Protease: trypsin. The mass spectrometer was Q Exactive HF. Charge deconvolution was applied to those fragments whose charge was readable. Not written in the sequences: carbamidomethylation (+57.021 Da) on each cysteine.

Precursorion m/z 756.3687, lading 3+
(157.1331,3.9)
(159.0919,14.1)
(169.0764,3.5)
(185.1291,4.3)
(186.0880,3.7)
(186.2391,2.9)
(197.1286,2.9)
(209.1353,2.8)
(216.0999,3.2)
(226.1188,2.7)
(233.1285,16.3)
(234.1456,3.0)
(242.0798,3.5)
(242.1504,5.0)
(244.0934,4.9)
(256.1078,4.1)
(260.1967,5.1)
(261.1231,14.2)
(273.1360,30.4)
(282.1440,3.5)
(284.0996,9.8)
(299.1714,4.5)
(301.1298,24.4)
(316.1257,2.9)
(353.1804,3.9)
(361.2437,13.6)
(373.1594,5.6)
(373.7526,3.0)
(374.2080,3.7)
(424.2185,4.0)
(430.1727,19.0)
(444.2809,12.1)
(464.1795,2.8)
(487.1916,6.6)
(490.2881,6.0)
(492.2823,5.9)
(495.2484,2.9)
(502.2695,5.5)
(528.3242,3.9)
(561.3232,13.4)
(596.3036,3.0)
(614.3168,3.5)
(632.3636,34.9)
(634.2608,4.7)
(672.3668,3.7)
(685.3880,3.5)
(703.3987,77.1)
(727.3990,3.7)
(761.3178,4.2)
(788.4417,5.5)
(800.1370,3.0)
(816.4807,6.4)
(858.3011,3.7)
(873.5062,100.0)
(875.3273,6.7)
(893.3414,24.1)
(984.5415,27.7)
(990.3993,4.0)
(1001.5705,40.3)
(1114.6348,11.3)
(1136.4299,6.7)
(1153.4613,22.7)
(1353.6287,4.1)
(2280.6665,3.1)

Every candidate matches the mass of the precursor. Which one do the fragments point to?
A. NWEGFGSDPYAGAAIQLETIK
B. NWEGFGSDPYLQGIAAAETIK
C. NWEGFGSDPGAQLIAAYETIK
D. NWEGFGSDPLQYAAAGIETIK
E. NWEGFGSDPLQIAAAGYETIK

Final answer: B, NWEGFGSDPYLQGIAAAETIK. b and y ions matched: 11 for A, 17 for B, 9 for C, 10 for D and 9 for E.

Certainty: 99%
Peak annotations:
- 260.20: y2
- 361.24: y3
- 490.29: y4
- 561.32: y5
- 632.36: y6
- 703.40: y7
- 816.48: y8
- 873.51: y9
- 1001.57: y10
- 1114.63: y11
- 301.13: b2
- 430.17: b3
- 487.19: b4
- 634.26: b5
- 893.34: b8
- 990.40: b9
- 1153.46: b10
- 685.39: y7-18
- 984.54: y10-17
- 492.28: y10-18^2
- 284.10: b2-17
- 875.33: b8-18
- 1136.43: b10-17
- 273.14: a2
- 157.13: int. IA-28
- 185.13: int. IA
- 186.09: int. QG
- 233.13: int. PY-28
- 242.15: int. LQ
- 261.12: int. PY
- 299.17: int. LQG
- 374.21: int. PYL
- 502.27: int. PYLQ
- 672.37: int. PYLQGI
- 159.09: W immonium